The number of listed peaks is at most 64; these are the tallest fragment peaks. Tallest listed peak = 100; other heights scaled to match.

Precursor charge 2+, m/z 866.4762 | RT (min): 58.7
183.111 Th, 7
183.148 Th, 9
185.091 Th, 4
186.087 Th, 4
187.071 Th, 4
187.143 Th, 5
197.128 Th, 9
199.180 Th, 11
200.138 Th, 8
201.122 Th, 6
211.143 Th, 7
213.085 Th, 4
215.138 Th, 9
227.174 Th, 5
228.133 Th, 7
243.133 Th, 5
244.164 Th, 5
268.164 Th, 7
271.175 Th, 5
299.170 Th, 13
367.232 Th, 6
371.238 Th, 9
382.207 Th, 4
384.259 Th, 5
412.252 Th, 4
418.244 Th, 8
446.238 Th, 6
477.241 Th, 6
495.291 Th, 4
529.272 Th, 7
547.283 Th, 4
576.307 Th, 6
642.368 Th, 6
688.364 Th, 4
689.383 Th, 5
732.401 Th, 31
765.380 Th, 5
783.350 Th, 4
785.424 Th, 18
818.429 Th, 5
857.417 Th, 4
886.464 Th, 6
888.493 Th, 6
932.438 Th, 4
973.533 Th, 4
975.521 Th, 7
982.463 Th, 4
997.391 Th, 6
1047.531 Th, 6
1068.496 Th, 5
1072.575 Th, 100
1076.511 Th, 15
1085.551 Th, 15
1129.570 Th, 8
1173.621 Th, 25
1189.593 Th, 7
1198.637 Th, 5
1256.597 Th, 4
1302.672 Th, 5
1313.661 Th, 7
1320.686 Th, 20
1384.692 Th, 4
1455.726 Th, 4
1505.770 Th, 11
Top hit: LLGGAFTPSGVPTYPVR, probability 99%
Modifications: none
Molecular formula: C81H126N20O22
Calculated mass: 1730.9356 Da
Error: +1.3 ppm
Share of listed intensity explained: 50%
Cleavages seen: 9 of 16
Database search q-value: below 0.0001
Protein's organism: Phaeodactylum tricornutum
Measured neutral mass: 1730.938 Da
Explained peaks: internal PS (185.09); internal GGA (186.09); internal VP (197.13); a(2)+ (199.18); b(2)+ (227.17); internal LGG (228.13); internal LGGA (299.17); y(3)+ (371.24); a(5)+ (384.26); b(5)+ (412.25); y(6)+ (732.40); y(8)+ (888.49); y(9)+ (975.52); y(10)+ (1072.58); y(11)+ (1173.62); b(13)+ (1198.64); y(12)-H2O+ (1302.67); y(12)+ (1320.69); y(15)+ (1505.77)

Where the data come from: Sample organism: Phaeodactylum tricornutum. The sample: material: cells. Proteolytic enzyme: trypsin. Mass spectrometer: Q Exactive Plus.